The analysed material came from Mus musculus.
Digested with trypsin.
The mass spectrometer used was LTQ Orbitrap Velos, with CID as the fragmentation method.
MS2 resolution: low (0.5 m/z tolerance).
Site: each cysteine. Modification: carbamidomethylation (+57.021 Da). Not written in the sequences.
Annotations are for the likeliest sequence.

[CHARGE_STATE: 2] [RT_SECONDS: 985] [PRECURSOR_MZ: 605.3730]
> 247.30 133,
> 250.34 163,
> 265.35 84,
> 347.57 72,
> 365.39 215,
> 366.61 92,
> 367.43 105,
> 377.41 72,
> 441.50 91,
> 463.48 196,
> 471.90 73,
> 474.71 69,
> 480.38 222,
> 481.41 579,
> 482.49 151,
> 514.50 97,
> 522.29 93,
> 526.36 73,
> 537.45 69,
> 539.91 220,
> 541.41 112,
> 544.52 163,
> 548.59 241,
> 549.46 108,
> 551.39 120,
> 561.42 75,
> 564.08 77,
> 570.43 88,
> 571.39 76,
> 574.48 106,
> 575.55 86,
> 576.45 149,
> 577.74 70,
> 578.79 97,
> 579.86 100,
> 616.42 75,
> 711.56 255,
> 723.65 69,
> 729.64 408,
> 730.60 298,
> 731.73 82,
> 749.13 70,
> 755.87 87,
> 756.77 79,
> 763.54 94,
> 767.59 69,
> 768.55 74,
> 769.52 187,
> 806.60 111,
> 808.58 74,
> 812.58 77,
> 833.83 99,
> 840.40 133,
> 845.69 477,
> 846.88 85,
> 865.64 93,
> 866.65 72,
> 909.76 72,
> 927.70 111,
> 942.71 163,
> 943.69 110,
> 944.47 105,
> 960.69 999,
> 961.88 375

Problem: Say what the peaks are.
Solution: 481.41: y(4) | 730.60: y(6) +K(+8.01)L | 845.69: y(7) +D | 960.69: y(8) +D | 250.34: b(2) +IK(+8.01) | 365.39: b(3) +D | 480.38: b(4) +D | 616.42: b(5) +K(+8.01) | 729.64: b(6) +L | 927.70: b(8) +PT | 265.35: y(2)-H2O | 576.45: y(5)-H2O | 471.90: y(8)-H2O++ | 711.56: b(6)-H2O | 808.58: b(7)-H2O | 909.76: b(8)-H2O | 463.48: y(4)-H2O or b(4)-NH3 | 482.49: y(4) 13C | 731.73: y(6) 13C | 846.88: y(7) 13C | 961.88: y(8) 13C

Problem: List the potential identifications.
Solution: IK(+8.01)DDK(+8.01)LPTQK(+8.01) 99%

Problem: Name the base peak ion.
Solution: That's y(8) at m/z 960.69, in other words the last 8 residues (DDKLPTQK), charge 1+.

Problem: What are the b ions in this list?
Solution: b2, b3, b4, b5, b6 and b8.